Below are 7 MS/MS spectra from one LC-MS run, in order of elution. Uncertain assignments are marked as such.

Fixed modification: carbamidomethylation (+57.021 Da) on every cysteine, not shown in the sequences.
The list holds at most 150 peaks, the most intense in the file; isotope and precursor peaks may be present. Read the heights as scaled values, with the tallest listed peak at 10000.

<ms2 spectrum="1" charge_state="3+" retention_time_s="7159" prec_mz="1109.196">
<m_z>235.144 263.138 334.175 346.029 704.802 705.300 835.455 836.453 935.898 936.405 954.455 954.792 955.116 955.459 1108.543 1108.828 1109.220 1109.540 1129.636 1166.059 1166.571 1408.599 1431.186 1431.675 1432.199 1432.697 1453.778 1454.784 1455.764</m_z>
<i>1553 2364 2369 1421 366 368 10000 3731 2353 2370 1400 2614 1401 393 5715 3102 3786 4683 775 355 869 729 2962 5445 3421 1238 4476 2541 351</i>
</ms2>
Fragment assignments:
* 1453.78 = y13
* 1166.06 = y20²⁺
* 1431.19 = y25²⁺
* 263.14 = b2
* 334.18 = b3
* 935.90 = b16²⁺
* 235.14 = a2
* 936.41 = b16²⁺ 13C
* 1166.57 = y20²⁺ 13C
* 1454.78 = y13 13C
Sequence: VYAEPGFNDHRENPEDPVEVQYAQVHGVK as its M+2 isotope
P(correct): 0.60

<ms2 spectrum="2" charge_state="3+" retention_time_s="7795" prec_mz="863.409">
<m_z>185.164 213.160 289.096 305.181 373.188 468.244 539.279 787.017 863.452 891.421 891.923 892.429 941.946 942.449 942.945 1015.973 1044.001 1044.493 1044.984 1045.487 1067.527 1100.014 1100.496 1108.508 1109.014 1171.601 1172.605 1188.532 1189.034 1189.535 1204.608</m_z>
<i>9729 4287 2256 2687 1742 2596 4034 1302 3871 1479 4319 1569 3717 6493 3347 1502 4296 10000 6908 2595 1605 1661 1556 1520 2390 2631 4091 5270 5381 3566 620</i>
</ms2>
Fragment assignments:
* 305.18 = y3
* 468.24 = y4
* 539.28 = y5
* 1067.53 = y10
* 1204.61 = y11
* 891.92 = y17²⁺
* 942.45 = y18²⁺
* 1015.97 = y19²⁺
* 1044.49 = y20²⁺
* 1108.51 = y21²⁺
* 1188.53 = y22²⁺
* 213.16 = b2
* 373.19 = b3
* 1100.01 = y21-NH3²⁺
* 185.16 = a2
* 289.10 = internal-CQ
* 892.43 = y17²⁺ 13C
* 942.95 = y18²⁺ 13C
* 1109.01 = y21²⁺ 13C
* 1189.03 = y22²⁺ 13C
* 1189.54 = y22²⁺ 13C2
Sequence: VICQGFTGSQ(deam)GTFHSEQAIAYGTK
P(correct): 0.55
Also possible: VICQ(deam)GFTGSQGTFHSEQAIAYGTK (confidence 0.20)
The site of the modification is ambiguous.

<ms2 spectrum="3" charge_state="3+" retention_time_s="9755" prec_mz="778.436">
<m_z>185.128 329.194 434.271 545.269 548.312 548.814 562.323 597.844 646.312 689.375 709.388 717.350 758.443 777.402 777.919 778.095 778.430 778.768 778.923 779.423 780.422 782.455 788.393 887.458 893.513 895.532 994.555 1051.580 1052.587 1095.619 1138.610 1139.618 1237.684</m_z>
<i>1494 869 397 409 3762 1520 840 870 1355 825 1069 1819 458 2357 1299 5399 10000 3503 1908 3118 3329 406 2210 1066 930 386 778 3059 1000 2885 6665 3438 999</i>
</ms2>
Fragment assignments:
* 562.32 = y5
* 709.39 = y6
* 780.42 = y7
* 893.51 = y8
* 994.56 = y9
* 1051.58 = y10
* 1138.61 = y11
* 1237.68 = y12
* 782.46 = b7
* 895.53 = b8
* 1095.62 = b10
* 548.31 = b10²⁺
* 597.84 = b11²⁺
* 185.13 = internal-LA
* 548.81 = b10²⁺ 13C
* 1052.59 = y10 13C
* 1139.62 = y11 13C
Sequence: RPKEASILAEVSGTIAFGKETK as its M+1 isotope
P(correct): 0.90
Modified residues: none | Calculated mass: 2331.2798 Da | Share of listed intensity explained: 47% | Cleavages seen: 10 of 21 | Protein's organism: Pseudomonas putida | Stretches of unproven order: R1-I7, A9-E10, G18-K22

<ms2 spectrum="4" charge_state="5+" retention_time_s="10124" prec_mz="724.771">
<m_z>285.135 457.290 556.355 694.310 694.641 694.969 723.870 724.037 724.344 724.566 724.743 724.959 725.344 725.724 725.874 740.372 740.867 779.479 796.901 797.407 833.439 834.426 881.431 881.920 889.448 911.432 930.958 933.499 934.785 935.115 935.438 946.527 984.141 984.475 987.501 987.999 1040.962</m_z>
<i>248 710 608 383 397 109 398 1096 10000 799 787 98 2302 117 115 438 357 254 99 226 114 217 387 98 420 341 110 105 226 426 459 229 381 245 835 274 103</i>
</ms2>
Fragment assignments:
* 457.29 = y4
* 556.36 = y5
* 285.14 = b2
* 797.41 = b6
* 934.79 = b25³⁺
* 935.12 = b25³⁺ 13C
Sequence: HFHVYLQPDRESDEGAINVHGITDAFLVGKPR as its M+2 isotope
P(correct): 0.55

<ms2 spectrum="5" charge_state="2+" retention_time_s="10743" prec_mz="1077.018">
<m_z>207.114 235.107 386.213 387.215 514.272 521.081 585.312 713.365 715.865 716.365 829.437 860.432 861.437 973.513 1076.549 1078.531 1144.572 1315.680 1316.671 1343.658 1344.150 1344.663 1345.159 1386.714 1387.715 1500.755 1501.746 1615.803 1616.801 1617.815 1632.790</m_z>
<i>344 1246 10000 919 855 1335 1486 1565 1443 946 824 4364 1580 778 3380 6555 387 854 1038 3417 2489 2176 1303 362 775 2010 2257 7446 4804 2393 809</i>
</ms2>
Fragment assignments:
* 386.21 = y4
* 514.27 = y5
* 585.31 = y6
* 713.37 = y7
* 860.43 = y8
* 973.51 = y9
* 1315.68 = y12
* 1386.71 = y13
* 1500.76 = y14
* 235.11 = b2
* 207.11 = a2
* 387.22 = y4 13C
* 861.44 = y8 13C
* 1387.72 = y13 13C
* 1501.75 = y14 13C
Sequence: AYVDAMNANDLIFQAQPGGR as its M+2 isotope
P(correct): 0.95
Modified residues: none | Calculated mass: 2150.0215 Da | Share of listed intensity explained: 42% | Cleavages seen: 10 of 19 | Protein's organism: Pseudomonas putida | Stretches of unproven order: A1-Y2, V3-M6, N9-L11, P17-R20

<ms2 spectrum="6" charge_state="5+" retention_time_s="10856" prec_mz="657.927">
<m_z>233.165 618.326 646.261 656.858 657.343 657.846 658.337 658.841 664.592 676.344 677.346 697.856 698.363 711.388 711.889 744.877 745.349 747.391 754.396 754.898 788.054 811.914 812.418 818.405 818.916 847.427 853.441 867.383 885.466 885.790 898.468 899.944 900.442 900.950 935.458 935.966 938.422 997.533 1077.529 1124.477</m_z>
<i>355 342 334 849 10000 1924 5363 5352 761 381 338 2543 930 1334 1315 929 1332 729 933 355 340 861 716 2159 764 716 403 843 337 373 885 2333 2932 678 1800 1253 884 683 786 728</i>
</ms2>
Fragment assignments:
* 618.33 = y5
* 744.88 = y13²⁺
* 818.41 = y14²⁺
* 899.94 = y15²⁺
* 935.46 = y16²⁺
* 1077.53 = y19²⁺
* 847.43 = y23³⁺
* 646.26 = b7
* 900.44 = y15²⁺ 13C
* 900.95 = y15²⁺ 13C2
* 935.97 = y16²⁺ 13C
Sequence: SASGDIDVVTSVGNLAYFEQQQSAAKPDKMK as its M+1 isotope
P(correct): 0.90
Modified residues: none | Calculated mass: 3283.6031 Da | Share of listed intensity explained: 25% | Cleavages seen: 8 of 30 | Protein's organism: Pseudomonas putida | Stretches of unproven order: S1-D7, V9-V12, G13-L15, E19-K26, P27-K31

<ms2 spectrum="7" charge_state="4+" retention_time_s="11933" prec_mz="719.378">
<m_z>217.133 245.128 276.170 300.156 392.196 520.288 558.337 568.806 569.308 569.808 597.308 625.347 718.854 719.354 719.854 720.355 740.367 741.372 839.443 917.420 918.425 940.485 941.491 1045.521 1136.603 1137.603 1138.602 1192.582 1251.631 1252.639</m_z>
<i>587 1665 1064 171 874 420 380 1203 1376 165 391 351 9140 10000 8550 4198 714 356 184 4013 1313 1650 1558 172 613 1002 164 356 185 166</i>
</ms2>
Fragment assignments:
* 597.31 = y5
Sequence: FLTNPRHVEVQVLSDGQGNAIHLGDR as its M+2 isotope
P(correct): 0.50

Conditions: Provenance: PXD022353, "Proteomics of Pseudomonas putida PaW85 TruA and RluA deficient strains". Sample origin: Pseudomonas putida KT2440. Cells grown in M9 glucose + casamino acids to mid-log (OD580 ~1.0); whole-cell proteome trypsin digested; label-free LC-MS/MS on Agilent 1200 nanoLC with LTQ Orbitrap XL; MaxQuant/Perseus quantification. Conditions of this sample: strain: PaW85 (KT2440 isogenic); material: whole cells; genotype: rluA deletion; medium: M9 glucose + casamino acids; time: mid-log phase. Digestion of the proteins employed trypsin. Tandem mass spectra were obtained on LTQ Orbitrap XL.